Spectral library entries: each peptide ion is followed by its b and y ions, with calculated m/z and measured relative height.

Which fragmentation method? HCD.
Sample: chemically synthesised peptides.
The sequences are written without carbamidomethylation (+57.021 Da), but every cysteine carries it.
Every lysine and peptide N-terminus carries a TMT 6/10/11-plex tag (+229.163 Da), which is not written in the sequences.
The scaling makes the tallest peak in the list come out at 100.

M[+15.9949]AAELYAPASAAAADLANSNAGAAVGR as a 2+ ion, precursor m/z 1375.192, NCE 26
175.119 4 y1
232.140 13 y2
331.209 6 y3
377.206 11 b1
402.246 8 y4
448.243 7 b2
473.283 4 y5
519.280 13 b3
530.305 9 y6
601.342 6 y7
648.322 28 b4
715.385 4 y8
761.406 38 b5
802.417 8 y9
916.460 9 y10
924.470 58 b6
987.497 8 y11
995.507 100 b7
1100.581 42 y12
1163.597 5 b9
1215.608 7 y13
1250.629 4 b10
1286.645 8 y14
1321.666 7 b11
1357.682 11 y15
1392.703 5 b12
1428.719 8 y16
1463.740 3 b13
1499.756 3 y17
1534.777 2 b14
1586.788 5 y18
1649.804 7 b15
1754.878 26 y20
1762.888 2 b16
1825.915 9 y21
1988.978 3 y22

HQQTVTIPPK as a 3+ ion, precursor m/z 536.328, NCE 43
237.168 10 y2++
248.147 13 b2++
285.694 20 y3++
312.177 34 b3++
362.701 21 b4++
367.229 42 b1
376.276 83 y1
412.235 4 b5++
473.328 100 y2
495.288 35 b2
570.381 66 y3
623.346 24 b3
724.394 18 b4
823.462 7 b5
924.510 8 b6

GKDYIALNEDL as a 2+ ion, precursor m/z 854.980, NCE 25
247.129 1 y2
490.214 4 y4
518.316 16 b5++
553.834 20 b6++
603.298 3 y5
610.376 30 b7++
644.450 1 b2
667.398 28 b8++
674.336 3 y6
731.919 54 b9++
759.477 18 b3
789.432 100 b10++
922.540 2 b4
950.483 5 y8
1035.624 6 b5
1106.661 4 b6
1219.745 5 b7
1333.788 1 b8

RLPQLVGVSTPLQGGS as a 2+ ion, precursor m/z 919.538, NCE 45
106.050 21 y1
163.071 25 y2
348.151 16 y4
386.271 100 b1
461.235 3 y5
499.355 23 b2
546.858 51 b8++
558.288 8 y6
590.374 39 b9++
596.408 8 b3
640.898 5 b10++
724.467 32 b4
837.551 25 b5
936.619 10 b6
993.641 39 b7
1092.709 6 b8
1179.741 5 b9

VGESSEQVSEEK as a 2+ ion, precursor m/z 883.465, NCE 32
329.239 93 b1
376.276 97 y1
386.260 29 b2
505.318 46 y2
515.303 70 b3
602.335 48 b4
721.393 100 y4
818.409 57 b6
820.461 64 y5
946.468 52 b7
948.520 59 y6
1045.536 55 b8
1164.595 52 y8
1251.627 41 y9
1390.654 46 b11
1437.691 75 y11

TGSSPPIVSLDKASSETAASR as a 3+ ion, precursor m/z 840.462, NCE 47
175.119 39 y1
262.151 8 y2
331.218 25 b1
333.188 6 y3
388.239 22 b2
404.225 11 y4
475.271 46 b3
505.273 23 y5
562.303 100 b4
618.841 12 y10++
634.315 4 y6
659.356 4 b5
676.354 2 y11++
721.348 6 y7
756.409 1 b6
776.412 1 y13++
808.380 8 y8
869.493 11 b7
879.417 9 y9
931.015 2 y16++
968.561 3 b8
1055.593 2 b9
1236.675 7 y10
1283.704 2 b11

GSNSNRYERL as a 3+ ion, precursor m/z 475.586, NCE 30
132.102 12 y1
288.203 38 y2
374.224 25 b2
417.246 25 y3
423.225 50 b6++
488.267 50 b3
569.278 100 b8++
569.784 50 y9++
575.299 25 b4
580.309 62 y4
689.342 12 b5

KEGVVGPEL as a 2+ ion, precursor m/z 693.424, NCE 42
132.102 4 y1
261.145 4 y2
358.197 28 y3
415.219 10 y4
436.784 100 b4++
486.318 40 b5++
514.829 44 b6++
563.355 4 b7++
587.428 13 b1
627.877 8 b8++
716.471 12 b2
773.492 28 b3
872.561 27 b4
971.629 9 b5
1028.651 8 b6

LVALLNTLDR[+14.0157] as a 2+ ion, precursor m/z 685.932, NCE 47
189.135 100 y1
304.162 5 y2
343.254 61 b1
417.246 4 y3
442.323 43 b2
513.360 62 b3
518.293 4 y4
626.444 44 b4
632.336 4 y5
739.528 13 b5
745.420 3 y6
853.571 5 b6
858.504 2 y7
929.541 3 y8
1028.610 4 y9

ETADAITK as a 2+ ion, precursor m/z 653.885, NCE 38
359.213 49 b1
376.276 75 y1
460.260 25 b2
477.323 56 y2
531.298 15 b3
590.407 21 y3
646.325 100 b4
661.445 70 y4
717.362 43 b5
776.472 18 y5
830.446 34 b6
847.509 13 y6
931.493 13 b7
948.556 27 y7